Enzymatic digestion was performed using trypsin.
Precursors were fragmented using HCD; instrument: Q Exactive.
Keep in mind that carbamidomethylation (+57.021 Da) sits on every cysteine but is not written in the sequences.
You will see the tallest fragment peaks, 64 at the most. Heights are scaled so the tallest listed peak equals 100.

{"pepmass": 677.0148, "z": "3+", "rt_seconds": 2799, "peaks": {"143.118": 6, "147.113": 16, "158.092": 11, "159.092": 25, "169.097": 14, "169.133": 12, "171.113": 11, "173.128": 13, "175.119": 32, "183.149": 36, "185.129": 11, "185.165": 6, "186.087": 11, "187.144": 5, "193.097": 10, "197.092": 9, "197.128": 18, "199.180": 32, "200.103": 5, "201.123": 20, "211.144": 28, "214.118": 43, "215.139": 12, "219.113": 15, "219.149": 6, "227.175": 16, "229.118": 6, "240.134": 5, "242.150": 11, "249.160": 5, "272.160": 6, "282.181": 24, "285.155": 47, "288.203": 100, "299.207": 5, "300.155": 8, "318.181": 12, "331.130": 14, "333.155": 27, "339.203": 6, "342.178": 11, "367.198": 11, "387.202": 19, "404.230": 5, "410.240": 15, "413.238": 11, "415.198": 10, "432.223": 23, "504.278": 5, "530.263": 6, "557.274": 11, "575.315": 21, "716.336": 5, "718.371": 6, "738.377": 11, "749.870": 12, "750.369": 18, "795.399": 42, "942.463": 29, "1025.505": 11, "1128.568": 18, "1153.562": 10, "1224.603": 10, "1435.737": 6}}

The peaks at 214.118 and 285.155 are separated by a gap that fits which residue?
Here the gap is 71.037, a match for alanine (A) with its residue mass of 71.037.

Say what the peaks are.
175.119: y1
288.203: y2
504.278: y4
575.315: y5
738.377: y6
795.399: y7
942.463: y8
749.870: y13 2+
214.118: b2
285.155: b3
432.223: b4
158.092: y1-NH3
1025.505: y9-CH4SO
1153.562: y10-CH4SO
1224.603: y11-CH4SO
197.092: b2-NH3
415.198: b4-NH3
404.230: a4
282.181: PLA internal
318.181: AFV internal
333.155: NAF internal
410.240: PLAQ internal
557.274: PLAQM[+15.9949] internal
750.369: y13 2+ isotope

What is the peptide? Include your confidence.
1. VNAFVPLAQM[+15.9949]FGYATDLR | 99%